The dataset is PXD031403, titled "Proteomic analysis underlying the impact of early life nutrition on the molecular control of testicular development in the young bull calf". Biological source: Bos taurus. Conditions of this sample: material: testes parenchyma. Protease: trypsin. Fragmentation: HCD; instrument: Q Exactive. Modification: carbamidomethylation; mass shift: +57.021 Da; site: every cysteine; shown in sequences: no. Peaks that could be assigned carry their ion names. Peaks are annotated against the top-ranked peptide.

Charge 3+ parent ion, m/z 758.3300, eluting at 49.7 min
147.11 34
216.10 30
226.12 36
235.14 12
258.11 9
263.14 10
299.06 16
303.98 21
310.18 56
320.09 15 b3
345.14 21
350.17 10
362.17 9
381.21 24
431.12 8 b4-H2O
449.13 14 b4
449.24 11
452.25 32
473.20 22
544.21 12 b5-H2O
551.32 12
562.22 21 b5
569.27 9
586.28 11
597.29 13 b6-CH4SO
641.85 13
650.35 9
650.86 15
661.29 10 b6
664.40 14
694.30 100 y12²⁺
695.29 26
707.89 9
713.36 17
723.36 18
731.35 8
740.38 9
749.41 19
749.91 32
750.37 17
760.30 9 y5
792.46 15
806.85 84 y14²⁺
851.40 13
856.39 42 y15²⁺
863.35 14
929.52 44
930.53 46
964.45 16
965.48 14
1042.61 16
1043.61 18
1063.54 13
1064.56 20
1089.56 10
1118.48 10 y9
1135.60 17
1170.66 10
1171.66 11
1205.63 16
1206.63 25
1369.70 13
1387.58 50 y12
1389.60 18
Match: DGM[Oxidation]ELVPQPGDSASLCQCHR - fairly high
Mods: oxidation on M3
Elemental formula: C90H145N29O34S3
Monoisotopic mass: 2271.9671 Da
Intensity explained: 29%
Bonds covered: 7 of 19
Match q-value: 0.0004
Species: Bos taurus
Precursor neutral mass: 2271.968 Da
Order not shown by the fragments: D1-M3, P7-Q8, P9-D11, S12-L15, C16-R20
Looks chimeric with: TNEQIHQLVAAYK (2+), giving y1 147.11 | b2 216.10 | y2 310.18 | b3 345.14 | y3 381.21 | y4 452.25 | b4 473.20 | y5 551.32 | y6 664.40 | y7 792.46 | b7 851.40 | y8 929.52 | y9 1042.61 | y10 1170.66 | b11 1205.63